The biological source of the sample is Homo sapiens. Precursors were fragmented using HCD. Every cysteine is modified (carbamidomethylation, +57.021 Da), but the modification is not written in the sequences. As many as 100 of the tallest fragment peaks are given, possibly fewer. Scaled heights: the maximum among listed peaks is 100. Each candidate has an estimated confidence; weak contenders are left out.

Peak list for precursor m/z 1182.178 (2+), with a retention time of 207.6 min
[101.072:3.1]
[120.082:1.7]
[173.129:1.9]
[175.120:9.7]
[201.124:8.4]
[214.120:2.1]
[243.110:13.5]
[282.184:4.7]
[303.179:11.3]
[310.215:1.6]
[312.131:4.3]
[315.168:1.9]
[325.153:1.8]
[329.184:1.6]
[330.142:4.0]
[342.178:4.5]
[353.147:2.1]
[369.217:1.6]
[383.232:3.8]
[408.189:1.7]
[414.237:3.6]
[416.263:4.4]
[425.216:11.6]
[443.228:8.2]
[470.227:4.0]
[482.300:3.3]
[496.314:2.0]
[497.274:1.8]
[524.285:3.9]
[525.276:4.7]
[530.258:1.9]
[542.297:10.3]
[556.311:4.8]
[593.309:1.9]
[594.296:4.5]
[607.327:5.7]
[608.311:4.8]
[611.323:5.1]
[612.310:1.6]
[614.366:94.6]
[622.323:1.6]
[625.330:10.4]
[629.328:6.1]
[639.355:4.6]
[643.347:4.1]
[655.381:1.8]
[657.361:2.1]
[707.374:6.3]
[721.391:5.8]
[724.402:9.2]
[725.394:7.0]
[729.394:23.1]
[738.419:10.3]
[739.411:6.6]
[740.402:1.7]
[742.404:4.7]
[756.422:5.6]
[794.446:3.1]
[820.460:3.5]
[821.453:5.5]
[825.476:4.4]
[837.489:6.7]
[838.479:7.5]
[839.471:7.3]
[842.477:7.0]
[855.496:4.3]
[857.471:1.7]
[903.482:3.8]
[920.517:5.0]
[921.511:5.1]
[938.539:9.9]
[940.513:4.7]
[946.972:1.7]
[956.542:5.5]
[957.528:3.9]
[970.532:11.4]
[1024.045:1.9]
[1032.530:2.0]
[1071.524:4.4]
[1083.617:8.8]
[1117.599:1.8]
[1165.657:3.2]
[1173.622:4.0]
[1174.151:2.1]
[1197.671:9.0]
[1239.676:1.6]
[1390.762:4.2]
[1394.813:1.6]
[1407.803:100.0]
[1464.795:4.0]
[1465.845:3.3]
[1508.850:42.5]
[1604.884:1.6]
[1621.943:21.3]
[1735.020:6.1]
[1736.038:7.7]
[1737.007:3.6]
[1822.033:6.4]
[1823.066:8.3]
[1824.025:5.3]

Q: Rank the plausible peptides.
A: VTVNQSLLTPLNLQIDPTIQR (confidence 99%)

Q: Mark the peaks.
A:
  101.072 imm Q
  173.129 a2
  175.120 y1
  201.124 b2
  214.120 internal-VN
  243.110 internal-NQ
  282.184 b3-H2O
  303.179 y2
  312.131 internal-NQS-H2O
  315.168 internal-TVN
  329.184 internal-QSL
  330.142 internal-NQS
  342.178 internal-VNQ
  414.237 b4
  416.263 y3
  443.228 internal-TVNQ
  524.285 b5-H2O
  542.297 b5
  611.323 b6-H2O
  614.366 y5
  629.328 b6
  724.402 b7-H2O
  729.394 y6
  837.489 b8-H2O
  838.479 b8-NH3
  842.477 y7
  855.496 b8
  938.539 b9-H2O
  956.542 b9
  970.532 y8
  1083.617 y9
  1197.671 y10
  1390.762 y12-NH3
  1407.803 y12
  1508.850 y13
  1621.943 y14
  1735.020 y15
  1736.038 y15 isotope

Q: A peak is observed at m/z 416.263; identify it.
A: m/z: 416.263 | Ion: y3 | Description: the last 3 residues (IQR), charge 1+

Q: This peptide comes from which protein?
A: Keratin, type II cytoskeletal 6A (KRT6A, P02538), residues 138 to 158.